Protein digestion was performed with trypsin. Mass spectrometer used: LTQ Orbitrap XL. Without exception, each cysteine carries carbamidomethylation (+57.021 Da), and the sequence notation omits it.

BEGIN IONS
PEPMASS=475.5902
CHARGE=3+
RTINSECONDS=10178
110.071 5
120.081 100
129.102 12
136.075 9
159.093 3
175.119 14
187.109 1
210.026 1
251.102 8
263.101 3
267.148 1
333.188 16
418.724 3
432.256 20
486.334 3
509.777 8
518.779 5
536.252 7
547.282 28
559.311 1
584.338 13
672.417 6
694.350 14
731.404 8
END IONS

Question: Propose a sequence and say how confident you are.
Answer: KVGDLAFFDVTGR [firm]

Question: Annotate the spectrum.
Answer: 120.081 -> imm(F) | 175.119 -> y1 | 263.101 -> int FD | 333.188 -> y3 | 432.256 -> y4 | 547.282 -> y5 | 584.338 -> b6 | 694.350 -> y6 | 731.404 -> b7

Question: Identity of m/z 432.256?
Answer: The ion y4 gives the peak at m/z 432.256; it corresponds to the last 4 residues (VTGR), charge 1+.